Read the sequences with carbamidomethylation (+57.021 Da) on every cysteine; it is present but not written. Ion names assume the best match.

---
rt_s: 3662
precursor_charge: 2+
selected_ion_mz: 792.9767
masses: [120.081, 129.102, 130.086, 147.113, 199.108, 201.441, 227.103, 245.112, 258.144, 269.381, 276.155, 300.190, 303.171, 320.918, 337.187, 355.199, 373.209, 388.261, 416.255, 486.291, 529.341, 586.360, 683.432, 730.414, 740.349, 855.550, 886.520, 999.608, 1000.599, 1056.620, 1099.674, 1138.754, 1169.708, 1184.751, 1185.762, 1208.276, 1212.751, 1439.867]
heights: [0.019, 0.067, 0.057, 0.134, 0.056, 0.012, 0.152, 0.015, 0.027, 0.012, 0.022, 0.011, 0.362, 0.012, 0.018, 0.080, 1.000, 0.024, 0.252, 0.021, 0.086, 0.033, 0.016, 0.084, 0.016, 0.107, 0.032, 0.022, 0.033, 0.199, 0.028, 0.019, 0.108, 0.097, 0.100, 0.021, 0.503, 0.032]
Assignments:
  147.113 y1 +K
  276.155 y2 +E
  373.209 y3 +P
  486.291 y4 +I
  730.414 y6 +PF
  886.520 y7 +R
  999.608 y8 +L
  1056.620 y9 +G
  1169.708 y10 +L
  303.171 b2 +(ac)-FL
  416.255 b3 +L
  529.341 b4 +L
  586.360 b5 +G
  855.550 b7 +LR
  1099.674 b9 +PF
  1212.751 b10 +I
  129.102 y1-H2O
  130.086 y1-NH3
  258.144 y2-H2O
  355.199 y3-H2O
  388.261 a3
  1184.751 a10
  199.108 internal PE-CO
  227.103 internal PE
  120.081 F immonium
  1185.762 a10 iso1
Putative peptide: (ac)-FLLLGLRPFIPEK
ID confidence: 99%
Chemical formula: C79H125N17O17
Precursor error: -3.2 ppm
Share of listed intensity explained: 94%
Cleavages seen: 10 of 12
From protein: Cerebral cavernous malformations 2 protein (CCM2, Q9BSQ5)
Residues: 348-360
Protein's organism: Homo sapiens
Precursor neutral mass: 1583.939 Da
Residues whose order the peaks leave open: F1-L2, P8-F9

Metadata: The biological source of the sample is Homo sapiens. Proteins were proteolysed with trypsin. Note that fragmentation was by HCD.